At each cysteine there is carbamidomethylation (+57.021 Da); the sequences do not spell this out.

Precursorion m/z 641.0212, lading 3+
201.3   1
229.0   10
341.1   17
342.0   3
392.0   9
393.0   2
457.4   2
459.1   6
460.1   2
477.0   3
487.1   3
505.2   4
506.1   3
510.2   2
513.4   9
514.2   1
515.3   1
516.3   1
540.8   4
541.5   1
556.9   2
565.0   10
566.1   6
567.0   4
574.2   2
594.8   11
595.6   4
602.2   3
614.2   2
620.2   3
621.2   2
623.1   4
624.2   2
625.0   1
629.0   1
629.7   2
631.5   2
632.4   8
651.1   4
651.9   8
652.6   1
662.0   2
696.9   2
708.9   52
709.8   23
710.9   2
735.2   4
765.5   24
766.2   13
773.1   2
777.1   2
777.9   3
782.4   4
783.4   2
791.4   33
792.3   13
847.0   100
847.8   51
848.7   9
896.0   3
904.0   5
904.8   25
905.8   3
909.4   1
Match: LDYLDLYLIHFPVATK
Certainty: secure
Elemental formula: C94H141N19O24
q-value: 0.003
Measured neutral mass: 1920.042 Da
Peak annotations: y14++ at 847.0, y12++ at 708.9, y15++ at 904.8, y13++ at 765.5, y10++ at 594.8, b2 at 229.0, y14+++ at 565.0, b3 at 392.0, y9++ at 513.4, y11++ at 651.9, b5 at 620.2, b3 M+1 at 393.0, b5 M+1 at 621.2

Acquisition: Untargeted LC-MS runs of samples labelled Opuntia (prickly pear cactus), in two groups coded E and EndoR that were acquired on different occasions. Cleavage enzyme: trypsin. The fragmentation method was CID. MS2 resolution: low (0.5 m/z tolerance).